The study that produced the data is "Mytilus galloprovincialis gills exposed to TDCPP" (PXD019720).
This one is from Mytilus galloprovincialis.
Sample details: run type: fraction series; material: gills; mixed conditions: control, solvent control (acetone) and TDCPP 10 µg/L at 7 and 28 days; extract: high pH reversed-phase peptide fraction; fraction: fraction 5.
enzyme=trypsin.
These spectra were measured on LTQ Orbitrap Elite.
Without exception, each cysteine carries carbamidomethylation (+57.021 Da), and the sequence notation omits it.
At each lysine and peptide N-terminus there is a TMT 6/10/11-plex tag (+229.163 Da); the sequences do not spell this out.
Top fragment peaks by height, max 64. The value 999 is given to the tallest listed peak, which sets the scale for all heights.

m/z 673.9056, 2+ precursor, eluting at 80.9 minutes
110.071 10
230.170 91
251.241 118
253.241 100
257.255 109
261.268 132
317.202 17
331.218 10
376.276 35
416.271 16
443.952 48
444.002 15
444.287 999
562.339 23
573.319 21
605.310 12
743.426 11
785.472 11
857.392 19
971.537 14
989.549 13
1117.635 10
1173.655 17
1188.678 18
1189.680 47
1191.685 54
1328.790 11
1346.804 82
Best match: SVAQQLDK
Posterior probability: 80%
Runners-up: other (prob. 20%)
Observed mass: 1345.797 Da
Interpreted peaks:
cleaved tag: 230.170
b1: 317.202
y1: 376.276
b2: 416.271
b5: 743.426
b7: 971.537
parent: 1346.804